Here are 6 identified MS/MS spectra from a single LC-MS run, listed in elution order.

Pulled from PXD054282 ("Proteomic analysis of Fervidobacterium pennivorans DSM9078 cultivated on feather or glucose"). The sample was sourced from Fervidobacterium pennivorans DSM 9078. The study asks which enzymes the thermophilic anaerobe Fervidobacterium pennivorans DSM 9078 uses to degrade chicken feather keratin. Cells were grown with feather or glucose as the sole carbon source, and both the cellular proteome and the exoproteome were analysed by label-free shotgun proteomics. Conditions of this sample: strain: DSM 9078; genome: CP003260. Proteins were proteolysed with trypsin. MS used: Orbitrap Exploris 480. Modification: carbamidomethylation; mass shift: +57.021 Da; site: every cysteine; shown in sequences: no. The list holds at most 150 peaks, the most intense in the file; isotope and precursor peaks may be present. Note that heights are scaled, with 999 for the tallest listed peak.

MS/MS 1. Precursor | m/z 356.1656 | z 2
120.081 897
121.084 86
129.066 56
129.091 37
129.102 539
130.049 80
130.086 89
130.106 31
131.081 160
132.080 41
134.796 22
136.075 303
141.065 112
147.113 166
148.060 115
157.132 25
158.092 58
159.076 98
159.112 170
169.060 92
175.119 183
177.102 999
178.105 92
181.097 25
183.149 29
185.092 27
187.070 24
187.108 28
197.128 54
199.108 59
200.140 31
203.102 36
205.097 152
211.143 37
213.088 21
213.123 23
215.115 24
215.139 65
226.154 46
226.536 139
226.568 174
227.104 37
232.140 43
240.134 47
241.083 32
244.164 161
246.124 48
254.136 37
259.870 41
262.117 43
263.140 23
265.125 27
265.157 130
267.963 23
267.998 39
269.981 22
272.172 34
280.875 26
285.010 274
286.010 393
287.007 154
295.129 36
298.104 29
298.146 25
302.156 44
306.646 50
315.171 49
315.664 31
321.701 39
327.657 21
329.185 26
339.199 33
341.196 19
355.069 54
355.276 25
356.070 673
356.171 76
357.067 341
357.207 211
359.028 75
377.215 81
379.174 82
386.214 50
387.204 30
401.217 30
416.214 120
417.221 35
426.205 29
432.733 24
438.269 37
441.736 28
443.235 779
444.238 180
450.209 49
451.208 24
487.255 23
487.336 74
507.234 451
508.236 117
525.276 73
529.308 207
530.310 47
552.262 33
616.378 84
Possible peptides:
1) GFGAM(+15.99)GR, probability 90%
Bond coverage: 6 of 6 | Measured neutral mass: 710.317 Da
Annotation: 175.12 = y1 +R, 232.14 = y2 +G, 379.17 = y3 +M(+15.99), 450.21 = y4 +A, 507.23 = y5 +G, 327.66 = y6(2+) +F, 205.10 = b2 +GF, 262.12 = b3 +G, 158.09 = y1-17, 215.12 = y2-17, 386.21 = y4-64, 443.24 = y5-64, 177.10 = a2, 120.08 = F immonium, 121.08 = F immonium+i, 178.11 = a2+i, 444.24 = y5-64+i, 451.21 = y4+i, 508.24 = y5+i

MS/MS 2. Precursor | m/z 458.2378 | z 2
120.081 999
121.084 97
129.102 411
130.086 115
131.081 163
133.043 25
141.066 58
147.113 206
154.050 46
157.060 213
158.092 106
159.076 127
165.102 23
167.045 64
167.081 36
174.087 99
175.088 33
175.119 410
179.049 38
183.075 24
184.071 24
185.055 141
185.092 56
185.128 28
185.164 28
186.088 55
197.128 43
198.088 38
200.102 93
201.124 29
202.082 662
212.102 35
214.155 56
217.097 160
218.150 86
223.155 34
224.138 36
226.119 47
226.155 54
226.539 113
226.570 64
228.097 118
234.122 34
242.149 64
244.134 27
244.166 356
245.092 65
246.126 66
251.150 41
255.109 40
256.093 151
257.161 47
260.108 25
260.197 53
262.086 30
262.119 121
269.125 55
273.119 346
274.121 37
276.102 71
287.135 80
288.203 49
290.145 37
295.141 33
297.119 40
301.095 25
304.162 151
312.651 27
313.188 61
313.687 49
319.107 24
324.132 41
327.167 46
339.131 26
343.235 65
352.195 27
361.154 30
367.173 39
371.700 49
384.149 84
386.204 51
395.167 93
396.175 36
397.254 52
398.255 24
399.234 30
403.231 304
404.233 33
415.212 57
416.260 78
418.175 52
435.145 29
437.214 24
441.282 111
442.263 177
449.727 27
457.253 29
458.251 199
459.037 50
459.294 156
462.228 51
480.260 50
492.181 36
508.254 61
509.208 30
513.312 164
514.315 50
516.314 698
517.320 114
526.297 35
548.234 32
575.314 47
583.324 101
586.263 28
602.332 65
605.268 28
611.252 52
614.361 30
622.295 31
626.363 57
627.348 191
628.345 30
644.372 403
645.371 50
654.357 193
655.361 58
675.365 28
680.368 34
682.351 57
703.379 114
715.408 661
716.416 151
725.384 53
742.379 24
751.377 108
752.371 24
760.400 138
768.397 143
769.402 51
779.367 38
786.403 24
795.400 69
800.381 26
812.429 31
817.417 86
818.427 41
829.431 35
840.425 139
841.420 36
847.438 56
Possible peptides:
1) FNAGEHIK, probability 98%
Bond coverage: 7 of 7 | Measured neutral mass: 914.461 Da
Annotation: 147.11 = y1 +K, 260.20 = y2 +I, 397.25 = y3 +H, 526.30 = y4 +E, 583.32 = y5 +G, 654.36 = y6 +A, 768.40 = y7 +N, 262.12 = b2 +FN, 129.10 = y1-18, 130.09 = y1-17, 751.38 = y7-17, 245.09 = b2-17, 234.12 = a2, 449.73 = prec-17(2+), 120.08 = F immonium, 121.08 = F immonium+i, 398.26 = y3+i, 655.36 = y6+i, 769.40 = y7+i

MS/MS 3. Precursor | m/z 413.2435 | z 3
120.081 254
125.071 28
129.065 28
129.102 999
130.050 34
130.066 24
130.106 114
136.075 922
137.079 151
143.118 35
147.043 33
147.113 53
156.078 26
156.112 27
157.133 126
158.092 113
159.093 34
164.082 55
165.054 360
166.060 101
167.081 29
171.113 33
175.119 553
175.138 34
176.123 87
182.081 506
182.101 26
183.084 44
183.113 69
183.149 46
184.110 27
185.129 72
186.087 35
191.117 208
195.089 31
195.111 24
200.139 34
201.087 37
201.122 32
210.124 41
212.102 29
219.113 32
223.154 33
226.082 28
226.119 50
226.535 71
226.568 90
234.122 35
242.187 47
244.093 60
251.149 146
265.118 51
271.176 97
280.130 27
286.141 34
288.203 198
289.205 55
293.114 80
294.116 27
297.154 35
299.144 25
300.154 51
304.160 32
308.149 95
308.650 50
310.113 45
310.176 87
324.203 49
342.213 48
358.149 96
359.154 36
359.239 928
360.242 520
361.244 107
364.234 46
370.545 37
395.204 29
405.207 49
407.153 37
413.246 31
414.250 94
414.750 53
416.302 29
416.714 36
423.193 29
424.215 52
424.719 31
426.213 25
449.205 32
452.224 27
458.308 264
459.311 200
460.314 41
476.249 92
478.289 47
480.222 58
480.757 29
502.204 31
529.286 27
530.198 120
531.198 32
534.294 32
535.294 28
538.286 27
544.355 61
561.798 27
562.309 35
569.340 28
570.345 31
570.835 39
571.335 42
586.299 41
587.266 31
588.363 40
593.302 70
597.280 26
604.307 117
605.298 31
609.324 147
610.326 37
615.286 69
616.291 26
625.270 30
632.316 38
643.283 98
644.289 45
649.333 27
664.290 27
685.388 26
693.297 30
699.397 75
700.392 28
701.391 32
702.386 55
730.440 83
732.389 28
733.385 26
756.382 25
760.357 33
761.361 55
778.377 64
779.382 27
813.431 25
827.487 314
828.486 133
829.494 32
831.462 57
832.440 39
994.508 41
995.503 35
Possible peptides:
1) PNAKPWQIRK, probability 90%
Bond coverage: 8 of 9 | Measured neutral mass: 1236.709 Da
Annotation: 147.11 = y1 +K, 416.30 = y3 +IR, 544.36 = y4 +Q, 730.44 = y5 +W, 827.49 = y6 +P, 478.29 = y7(2+) +K, 570.84 = y9(2+) +NA, 212.10 = b2 +PN, 129.10 = y1-18, 200.14 = y3-17(2+), 184.11 = a2, 413.25 = prec(3+), 159.09 = W immonium, 130.11 = y1-18+i, 571.34 = y9(2+)+i, 828.49 = y6+i, 829.49 = y6+2i

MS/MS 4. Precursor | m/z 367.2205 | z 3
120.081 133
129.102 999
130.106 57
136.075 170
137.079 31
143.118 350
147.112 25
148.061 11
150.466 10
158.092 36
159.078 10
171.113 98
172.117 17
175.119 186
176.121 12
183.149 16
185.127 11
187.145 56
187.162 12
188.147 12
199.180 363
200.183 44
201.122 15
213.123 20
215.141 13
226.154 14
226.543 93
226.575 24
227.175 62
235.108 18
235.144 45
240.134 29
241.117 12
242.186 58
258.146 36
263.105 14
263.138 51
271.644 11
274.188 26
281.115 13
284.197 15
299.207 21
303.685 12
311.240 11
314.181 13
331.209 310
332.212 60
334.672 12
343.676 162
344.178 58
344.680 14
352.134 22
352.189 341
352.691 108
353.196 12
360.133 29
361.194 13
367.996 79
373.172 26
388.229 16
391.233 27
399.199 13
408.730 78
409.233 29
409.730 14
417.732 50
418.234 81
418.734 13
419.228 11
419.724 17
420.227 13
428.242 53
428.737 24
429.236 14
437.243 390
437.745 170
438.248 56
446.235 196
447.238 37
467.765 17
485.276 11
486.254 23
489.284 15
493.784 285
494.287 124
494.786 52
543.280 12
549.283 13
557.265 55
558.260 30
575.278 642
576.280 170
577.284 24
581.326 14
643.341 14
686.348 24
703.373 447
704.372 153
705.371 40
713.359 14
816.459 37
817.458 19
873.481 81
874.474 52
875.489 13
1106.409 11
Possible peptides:
1) ILGLKEN(+0.98)GVR, probability 99%
Bond coverage: 9 of 9 | Measured neutral mass: 1098.640 Da
Annotation: 175.12 = y1 +R, 274.19 = y2 +V, 331.21 = y3 +G, 446.24 = y4 +N(+0.98), 575.28 = y5 +E, 703.37 = y6 +K, 352.19 = y6(2+), 816.46 = y7 +L, 408.73 = y7(2+), 873.48 = y8 +G, 437.24 = y8(2+), 493.78 = y9(2+) +L, 227.18 = b2 +IL, 284.20 = b3 +G, 158.09 = y1-17, 314.18 = y3-17, 557.27 = y5-18, 686.35 = y6-17, 343.68 = y6-17(2+), 428.24 = y8-18(2+), 485.28 = y9-17(2+), 199.18 = a2, 143.12 = internal-LG-28, 171.11 = internal-LG, 240.13 = internal-KE-18, 242.19 = internal-LK, 258.15 = internal-KE, 299.21 = internal-GLK, 373.17 = internal-KEN(+0.98), 486.25 = internal-LKEN(+0.98), 172.12 = internal-LG+i, 176.12 = y1+i, 200.18 = a2+i, 332.21 = y3+i, 344.18 = y6-17(2+)+i, 344.68 = y6-17(2+)+2i, 352.69 = y6(2+)+i, 353.20 = y6(2+)+2i, 409.23 = y7(2+)+i, 437.75 = y8(2+)+i, 438.25 = y8(2+)+2i, 447.24 = y4+i, 494.29 = y9(2+)+i, 494.79 = y9(2+)+2i, 576.28 = y5+i, 577.28 = y5+2i, 704.37 = y6+i, 705.37 = y6+2i, 817.46 = y7+i

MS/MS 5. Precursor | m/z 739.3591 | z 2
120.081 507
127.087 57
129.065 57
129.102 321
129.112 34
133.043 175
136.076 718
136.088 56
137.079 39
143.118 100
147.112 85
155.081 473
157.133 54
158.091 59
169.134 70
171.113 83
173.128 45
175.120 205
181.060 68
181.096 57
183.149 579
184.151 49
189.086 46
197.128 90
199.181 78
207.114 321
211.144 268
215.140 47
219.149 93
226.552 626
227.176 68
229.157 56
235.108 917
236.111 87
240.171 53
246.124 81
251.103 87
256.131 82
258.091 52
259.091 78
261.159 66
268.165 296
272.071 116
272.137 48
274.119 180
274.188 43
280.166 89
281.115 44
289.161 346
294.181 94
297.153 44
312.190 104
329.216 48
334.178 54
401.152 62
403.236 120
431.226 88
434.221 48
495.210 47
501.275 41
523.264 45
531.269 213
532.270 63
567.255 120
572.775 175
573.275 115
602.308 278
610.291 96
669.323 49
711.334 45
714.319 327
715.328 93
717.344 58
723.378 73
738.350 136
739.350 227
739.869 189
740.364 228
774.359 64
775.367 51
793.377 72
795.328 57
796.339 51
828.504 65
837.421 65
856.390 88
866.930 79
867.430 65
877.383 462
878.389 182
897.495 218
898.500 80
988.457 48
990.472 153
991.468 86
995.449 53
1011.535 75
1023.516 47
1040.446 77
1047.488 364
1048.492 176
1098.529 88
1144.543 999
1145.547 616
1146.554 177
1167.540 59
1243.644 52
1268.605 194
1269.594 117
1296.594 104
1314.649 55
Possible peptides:
1) YAVPGLYFYDNR, probability 99%
Bond coverage: 10 of 11 | Measured neutral mass: 1476.704 Da
Annotation: 175.12 = y1 +R, 289.16 = y2 +N, 567.26 = y4 +YD, 714.32 = y5 +F, 877.38 = y6 +Y, 990.47 = y7 +L, 1047.49 = y8 +G, 1144.54 = y9 +P, 572.78 = y9(2+), 1314.65 = y11 +AV, 235.11 = b2 +YA, 334.18 = b3 +V, 431.23 = b4 +P, 158.09 = y1-17, 272.14 = y2-17, 207.11 = a2, 403.24 = a4, 127.09 = internal-PG-28, 143.12 = internal-AV-28, 155.08 = internal-PG, 169.13 = internal-VP-28, 171.11 = internal-AV, 197.13 = internal-VP, 268.17 = internal-AVP, 120.08 = F immonium, 136.08 = Y immonium, 137.08 = Y immonium+i, 236.11 = b2+i, 573.28 = y9(2+)+i, 715.33 = y5+i, 878.39 = y6+i, 991.47 = y7+i, 1048.49 = y8+i, 1145.55 = y9+i, 1146.55 = y9+2i

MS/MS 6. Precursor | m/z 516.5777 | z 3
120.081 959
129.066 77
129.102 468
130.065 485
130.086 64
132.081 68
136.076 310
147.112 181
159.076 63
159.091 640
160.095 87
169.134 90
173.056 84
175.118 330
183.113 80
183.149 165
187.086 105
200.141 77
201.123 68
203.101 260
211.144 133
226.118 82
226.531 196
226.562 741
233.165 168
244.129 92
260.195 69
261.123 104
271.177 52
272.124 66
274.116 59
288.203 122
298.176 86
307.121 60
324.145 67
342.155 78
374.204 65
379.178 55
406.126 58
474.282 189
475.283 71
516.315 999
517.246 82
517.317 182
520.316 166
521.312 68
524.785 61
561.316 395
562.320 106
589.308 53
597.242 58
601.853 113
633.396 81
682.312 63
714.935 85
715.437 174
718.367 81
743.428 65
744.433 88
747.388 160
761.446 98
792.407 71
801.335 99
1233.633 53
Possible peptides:
1) GFHGTWDWSWIR, probability 99%
Bond coverage: 6 of 11 | Measured neutral mass: 1546.711 Da
Annotation: 175.12 = y1 +R, 288.20 = y2 +I, 474.28 = y3 +W, 561.32 = y4 +S, 747.39 = y5 +W, 374.20 = y5(2+), 342.16 = b3 +GFH, 801.34 = b7, 271.18 = y2-17, 187.09 = b2-18, 324.15 = b3-18, 120.08 = F immonium, 159.09 = W immonium, 160.10 = W immonium+i, 475.28 = y3+i, 562.32 = y4+i